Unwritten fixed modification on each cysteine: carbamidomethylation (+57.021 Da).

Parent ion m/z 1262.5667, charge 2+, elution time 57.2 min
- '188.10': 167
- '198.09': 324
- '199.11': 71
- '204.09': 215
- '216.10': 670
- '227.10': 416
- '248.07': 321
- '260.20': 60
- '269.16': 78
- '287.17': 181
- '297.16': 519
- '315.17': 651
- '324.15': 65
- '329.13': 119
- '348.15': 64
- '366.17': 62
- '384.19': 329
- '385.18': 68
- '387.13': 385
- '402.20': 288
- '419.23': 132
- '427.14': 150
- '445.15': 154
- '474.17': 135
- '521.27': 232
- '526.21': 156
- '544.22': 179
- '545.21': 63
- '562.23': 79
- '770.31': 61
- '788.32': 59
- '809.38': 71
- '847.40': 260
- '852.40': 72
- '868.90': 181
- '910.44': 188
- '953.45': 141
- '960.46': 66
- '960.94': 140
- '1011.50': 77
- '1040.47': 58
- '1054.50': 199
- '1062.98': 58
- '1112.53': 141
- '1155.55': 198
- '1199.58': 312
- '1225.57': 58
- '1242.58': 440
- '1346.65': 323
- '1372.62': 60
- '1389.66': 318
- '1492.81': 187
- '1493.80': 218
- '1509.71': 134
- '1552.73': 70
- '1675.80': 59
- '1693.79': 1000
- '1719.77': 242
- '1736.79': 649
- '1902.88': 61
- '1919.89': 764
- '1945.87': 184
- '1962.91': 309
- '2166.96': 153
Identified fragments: y2 +LK (260.20); y4 +CT (521.27); y6 +CK[Carbamyl] (852.40); y7 +T (953.45); y8 +T (1054.50); y9 +T (1155.55); y10 +S (1242.58); y11 +F (1389.66); y12 +Y (1552.73); y14 +PS (1736.79); y14++ (868.90); y16 +PE (1962.91); b2 +NT (216.10); b3 +V (315.17); b4 +S (402.20); b5 +C (562.23); b7 +PE (788.32); y10-NH3 (1225.57); y11-NH3 (1372.62); y14-NH3 (1719.77); y16-NH3 (1945.87); b2-H2O (198.09); b3-H2O (297.16); b4-H2O (384.19); b5-H2O (544.22); b7-H2O (770.31); a2 (188.10); a3 (287.17); internal PE-CO (199.11); internal PE (227.10); internal SC (248.07); internal PEP (324.15); internal PSY (348.15); internal CPE (387.13); internal SCPE (474.17)
Shortlist:
1. NTVSCPEPSYFSTTTCK[Carbamyl]CTLK, probability 90%
Modifications: carbamylation on K17; Molecular formula: C105H166N28O38S3; Mass error: +4.3 ppm; Intensity explained: 61%; Protein: Platelet-derived growth factor (PDGF) family profile domain-containing protein (DPMN_116218, A0A9D4QTC7); Location: 218-238; Neutral mass: 2523.119 Da; Order not shown by the fragments: N1-T2, P6-E7, P8-S9, C16-K17, C18-T19, L20-K21

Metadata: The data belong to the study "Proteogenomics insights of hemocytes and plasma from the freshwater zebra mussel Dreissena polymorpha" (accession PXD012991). organism=Dreissena polymorpha. Enzymatic digestion was performed using trypsin. Instrument: Q Exactive.